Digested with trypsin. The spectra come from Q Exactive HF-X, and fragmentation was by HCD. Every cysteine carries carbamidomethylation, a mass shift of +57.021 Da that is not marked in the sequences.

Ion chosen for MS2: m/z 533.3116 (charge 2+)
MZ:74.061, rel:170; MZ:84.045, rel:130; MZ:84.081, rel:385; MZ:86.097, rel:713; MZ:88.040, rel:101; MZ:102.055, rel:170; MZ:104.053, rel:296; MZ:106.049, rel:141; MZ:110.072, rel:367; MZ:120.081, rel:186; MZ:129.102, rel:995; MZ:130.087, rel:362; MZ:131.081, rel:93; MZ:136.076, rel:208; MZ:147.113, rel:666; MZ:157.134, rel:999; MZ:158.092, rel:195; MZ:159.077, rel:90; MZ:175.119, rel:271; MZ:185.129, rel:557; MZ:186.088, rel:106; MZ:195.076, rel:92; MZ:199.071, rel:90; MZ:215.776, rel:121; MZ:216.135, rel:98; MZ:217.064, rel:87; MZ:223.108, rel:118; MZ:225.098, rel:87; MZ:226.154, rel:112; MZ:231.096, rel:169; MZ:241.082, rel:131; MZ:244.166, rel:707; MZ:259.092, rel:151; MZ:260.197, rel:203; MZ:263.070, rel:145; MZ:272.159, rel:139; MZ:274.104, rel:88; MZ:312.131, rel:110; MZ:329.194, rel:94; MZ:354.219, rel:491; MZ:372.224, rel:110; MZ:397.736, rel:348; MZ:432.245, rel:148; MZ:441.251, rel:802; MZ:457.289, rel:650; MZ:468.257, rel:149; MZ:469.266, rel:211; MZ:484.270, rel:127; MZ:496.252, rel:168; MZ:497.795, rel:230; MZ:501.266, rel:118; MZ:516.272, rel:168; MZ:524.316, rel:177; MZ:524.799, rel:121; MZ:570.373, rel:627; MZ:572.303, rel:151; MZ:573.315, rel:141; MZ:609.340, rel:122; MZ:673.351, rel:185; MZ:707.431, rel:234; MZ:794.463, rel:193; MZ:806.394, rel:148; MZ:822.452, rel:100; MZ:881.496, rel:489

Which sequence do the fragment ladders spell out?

With m/z 533.3116 and charge 2+, the precursor has a neutral mass of 1064.609 Da.

The y ions, taken from the C-terminus, build up from water plus a proton (19.018):
y1 147.113: +128.095 = K
y2 244.166: +97.053 = P
y4 457.289: +213.123 = possibly G + R, or N + V
y5 570.373: +113.084 = L/I
y6 707.431: +137.058 = H
y7 794.463: +87.032 = S
y8 881.496: +87.033 = S
Beyond the last y ion, up to the whole peptide (MH+): 184.12 = possibly A + L/I

b ladder (N-terminus first), start = proton (1.007):
b2 185.129: +184.122 = possibly A + L/I
b3 272.159: +87.030 = S
b5 496.252: +224.093 = possibly H + S
b6 609.340: +113.088 = L/I
b8 822.452: +213.112 = possibly G + R, or N + V
Last b ion to MH+ minus water: 225.15 = possibly K + P

Result: [gap 184.122]SSHL[gap 213.112]PK, incomplete where a mass is shown. L = Leu or Ile.

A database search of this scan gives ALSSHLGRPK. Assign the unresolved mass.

AL accounts for the 184.122 gap (calc. 184.121).
GR accounts for the 213.112 gap (calc. 213.123).
Peptide mass: 1064.609 Da (calculated).

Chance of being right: 99%
Peak annotations:
- 147.113: y1
- 244.166: y2
- 457.289: y4
- 570.373: y5
- 707.431: y6
- 354.219: y6^2+
- 794.463: y7
- 397.736: y7^2+
- 881.496: y8
- 441.251: y8^2+
- 497.795: y9^2+
- 185.129: b2
- 272.159: b3
- 496.252: b5
- 609.340: b6
- 822.452: b8
- 129.102: y1-H2O
- 130.087: y1-NH3
- 226.154: y2-H2O
- 432.245: y8-H2O^2+
- 157.134: a2
- 468.257: a5
- 524.799: prec-NH3^2+
- 225.098: internal-SH
- 312.131: internal-SSH
- 84.081: Imm-K-NH3
- 86.097: Imm-L/I
- 110.072: Imm-H